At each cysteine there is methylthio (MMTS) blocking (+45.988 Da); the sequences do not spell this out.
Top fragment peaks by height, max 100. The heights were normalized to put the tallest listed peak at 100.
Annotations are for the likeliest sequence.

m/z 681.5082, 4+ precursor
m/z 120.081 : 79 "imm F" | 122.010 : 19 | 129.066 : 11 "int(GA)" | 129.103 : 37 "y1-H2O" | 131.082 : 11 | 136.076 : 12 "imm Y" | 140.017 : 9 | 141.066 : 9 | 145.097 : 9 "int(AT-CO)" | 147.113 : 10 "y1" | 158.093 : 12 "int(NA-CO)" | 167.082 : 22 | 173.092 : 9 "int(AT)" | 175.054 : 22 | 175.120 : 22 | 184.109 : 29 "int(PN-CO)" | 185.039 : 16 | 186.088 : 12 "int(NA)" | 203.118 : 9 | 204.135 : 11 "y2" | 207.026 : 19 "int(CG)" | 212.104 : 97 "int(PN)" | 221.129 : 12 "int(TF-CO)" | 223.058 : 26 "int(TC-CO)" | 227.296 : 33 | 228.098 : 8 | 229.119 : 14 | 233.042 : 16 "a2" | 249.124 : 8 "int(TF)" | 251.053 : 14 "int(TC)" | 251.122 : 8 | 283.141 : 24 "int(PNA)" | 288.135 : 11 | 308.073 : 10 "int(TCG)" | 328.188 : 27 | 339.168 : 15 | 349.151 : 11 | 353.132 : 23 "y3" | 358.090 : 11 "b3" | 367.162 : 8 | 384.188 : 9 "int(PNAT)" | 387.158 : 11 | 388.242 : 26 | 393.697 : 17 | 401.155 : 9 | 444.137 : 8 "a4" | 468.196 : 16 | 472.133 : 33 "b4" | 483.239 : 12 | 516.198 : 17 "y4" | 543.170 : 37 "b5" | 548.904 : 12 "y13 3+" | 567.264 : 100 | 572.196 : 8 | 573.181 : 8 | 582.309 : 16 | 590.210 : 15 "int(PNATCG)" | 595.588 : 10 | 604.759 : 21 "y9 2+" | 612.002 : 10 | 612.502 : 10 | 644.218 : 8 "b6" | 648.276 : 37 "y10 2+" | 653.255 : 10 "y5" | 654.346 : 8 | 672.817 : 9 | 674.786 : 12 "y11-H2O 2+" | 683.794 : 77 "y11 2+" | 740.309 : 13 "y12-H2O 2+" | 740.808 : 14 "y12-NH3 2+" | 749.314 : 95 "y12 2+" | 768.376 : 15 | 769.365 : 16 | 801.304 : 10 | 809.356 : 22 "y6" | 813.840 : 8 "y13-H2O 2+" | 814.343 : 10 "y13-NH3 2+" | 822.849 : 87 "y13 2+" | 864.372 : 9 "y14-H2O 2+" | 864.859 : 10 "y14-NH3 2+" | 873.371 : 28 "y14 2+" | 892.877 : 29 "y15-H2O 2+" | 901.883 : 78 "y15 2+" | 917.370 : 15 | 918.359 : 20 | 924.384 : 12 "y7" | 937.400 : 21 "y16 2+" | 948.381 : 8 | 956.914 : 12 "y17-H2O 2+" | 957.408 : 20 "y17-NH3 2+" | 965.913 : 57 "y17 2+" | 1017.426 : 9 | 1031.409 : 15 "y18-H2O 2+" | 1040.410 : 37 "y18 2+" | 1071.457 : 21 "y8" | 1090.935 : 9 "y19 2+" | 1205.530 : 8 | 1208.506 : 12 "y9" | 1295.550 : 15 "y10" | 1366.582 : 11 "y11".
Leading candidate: (-18.01)-ECPNATCGAGTFMASHFDRHYCGK (favoured)
Neutral mass: 2722.004 Da

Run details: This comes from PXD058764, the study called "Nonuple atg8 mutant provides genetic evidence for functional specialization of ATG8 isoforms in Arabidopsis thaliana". The sample originates from Arabidopsis thaliana. The sample: strain: Col-0; material: seedlings, 7-day-old; extract: streptavidin pull-down of biotinylated proteins, on-bead trypsin digest. Digestion: trypsin. How were the spectra acquired? On Orbitrap Exploris 480, using HCD.